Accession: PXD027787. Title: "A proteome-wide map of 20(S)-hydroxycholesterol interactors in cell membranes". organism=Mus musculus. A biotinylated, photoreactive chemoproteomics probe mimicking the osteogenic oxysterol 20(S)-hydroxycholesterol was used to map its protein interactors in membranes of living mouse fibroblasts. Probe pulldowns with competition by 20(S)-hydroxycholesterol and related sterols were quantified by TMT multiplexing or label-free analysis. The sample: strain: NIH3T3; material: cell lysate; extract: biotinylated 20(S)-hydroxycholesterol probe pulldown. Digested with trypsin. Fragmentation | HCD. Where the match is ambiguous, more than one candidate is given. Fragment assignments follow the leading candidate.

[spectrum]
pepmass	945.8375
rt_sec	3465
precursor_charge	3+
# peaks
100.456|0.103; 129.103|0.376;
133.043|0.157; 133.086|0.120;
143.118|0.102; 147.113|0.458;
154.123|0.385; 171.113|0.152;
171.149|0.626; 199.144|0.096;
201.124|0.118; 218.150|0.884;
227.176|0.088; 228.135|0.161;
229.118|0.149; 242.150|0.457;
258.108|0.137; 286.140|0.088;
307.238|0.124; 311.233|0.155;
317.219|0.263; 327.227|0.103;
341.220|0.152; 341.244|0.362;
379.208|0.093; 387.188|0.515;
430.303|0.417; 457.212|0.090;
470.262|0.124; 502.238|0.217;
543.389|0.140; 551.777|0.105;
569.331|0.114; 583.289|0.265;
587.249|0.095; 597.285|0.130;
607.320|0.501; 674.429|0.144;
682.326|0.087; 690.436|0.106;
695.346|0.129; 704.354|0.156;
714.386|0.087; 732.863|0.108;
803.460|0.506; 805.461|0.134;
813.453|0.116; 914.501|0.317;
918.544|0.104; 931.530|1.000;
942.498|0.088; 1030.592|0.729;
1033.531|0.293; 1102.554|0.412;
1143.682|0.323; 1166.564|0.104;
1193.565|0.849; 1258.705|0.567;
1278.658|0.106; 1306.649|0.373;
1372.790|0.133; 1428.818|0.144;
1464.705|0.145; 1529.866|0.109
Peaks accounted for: 147.11 is y1+ +K | 218.15 is y2+ +A | 317.22 is y3+ +V | 430.30 is y4+ +L | 543.39 is y5+ +I | 674.43 is y6+ +M | 931.53 is y8+ +QE | 1030.59 is y9+ +V | 1143.68 is y10+ +L | 1258.71 is y11+ +D | 1428.82 is y13+ +GL | 1529.87 is y14+ +T | 242.15 is b2+ +LQ | 341.22 is b3+ +V | 470.26 is b4+ +E | 607.32 is b5+ +H | 1033.53 is b9+ | 1193.57 is b10+ +C[Carbamidomethyl] | 597.29 is b10++ | 1306.65 is b11+ +I | 704.35 is b12++ +T | 732.86 is b13++ +G | 129.10 is y1-H2O+ | 201.12 is y2-NH3+ | 914.50 is y8-NH3+ | 695.35 is b12-H2O++ | 1278.66 is a11+ | 143.12 is internal-GL-CO | 171.11 is internal-GL | 227.18 is internal-IL | 228.14 is internal-QV | 229.12 is internal-VE | 258.11 is internal-QE | 286.14 is internal-GLD | 387.19 is internal-TGLD | 502.24 is internal-QEMI | 587.25 is internal-PVTEC[Carbamidomethyl] | 133.04 is imm. C(cam)
Peptide call: LQVEHPVTEC[Carbamidomethyl]ITGLDLVQEMILVAK, very high, 99%
Mods: carbamidomethylation on C10; Formula: C125H211N31O39S2; Calculated mass: 2834.4922 Da; Intensity explained: 70%; Bond coverage: 19 of 24